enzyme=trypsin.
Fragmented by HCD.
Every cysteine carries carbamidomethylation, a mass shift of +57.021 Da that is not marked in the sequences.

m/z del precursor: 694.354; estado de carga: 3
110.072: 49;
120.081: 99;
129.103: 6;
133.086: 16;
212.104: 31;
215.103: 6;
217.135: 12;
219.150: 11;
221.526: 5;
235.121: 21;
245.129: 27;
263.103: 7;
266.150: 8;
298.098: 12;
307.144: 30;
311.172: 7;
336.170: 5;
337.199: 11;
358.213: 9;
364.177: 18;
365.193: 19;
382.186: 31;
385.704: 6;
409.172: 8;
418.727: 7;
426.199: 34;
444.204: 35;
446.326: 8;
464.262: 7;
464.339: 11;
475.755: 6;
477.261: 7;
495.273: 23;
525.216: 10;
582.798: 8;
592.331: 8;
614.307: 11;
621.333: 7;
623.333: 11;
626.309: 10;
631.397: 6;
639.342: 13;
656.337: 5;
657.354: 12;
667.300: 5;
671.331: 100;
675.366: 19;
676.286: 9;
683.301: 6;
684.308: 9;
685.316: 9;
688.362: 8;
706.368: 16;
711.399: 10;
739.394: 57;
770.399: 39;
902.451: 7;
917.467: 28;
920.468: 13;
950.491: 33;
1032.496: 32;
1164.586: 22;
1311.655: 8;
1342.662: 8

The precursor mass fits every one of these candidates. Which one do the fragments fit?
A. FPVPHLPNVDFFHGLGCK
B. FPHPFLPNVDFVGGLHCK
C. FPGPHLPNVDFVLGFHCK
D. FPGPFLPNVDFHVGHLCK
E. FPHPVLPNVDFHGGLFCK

B; FPHPFLPNVDFVGGLHCK. In terms of matched b and y ions, the counts are 4 for A, 20 for B, 3 for C, 3 for D and 3 for E.

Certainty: very high
Assignments:
  307.144 y2
  444.204 y3
  614.307 y5
  671.331 y6
  336.170 y6++
  770.399 y7
  385.704 y7++
  917.467 y8
  1032.496 y9
  1342.662 y12
  245.129 b2
  382.186 b3
  626.309 b5
  739.394 b6
  418.727 b7++
  950.491 b8
  1164.586 b10
  582.798 b10++
  1311.655 b11
  656.337 b11++
  129.103 y1-H2O
  364.177 b3-H2O
  217.135 a2
  711.399 a6
  212.104 int PN
  215.103 int VD
  235.121 int PH
  263.103 int DF
  298.098 int HC
  311.172 int PNV
  358.213 int PFL
  365.193 int GGLH
  426.199 int PNVD
  495.273 int HPFL
  110.072 Imm-H
  120.081 Imm-F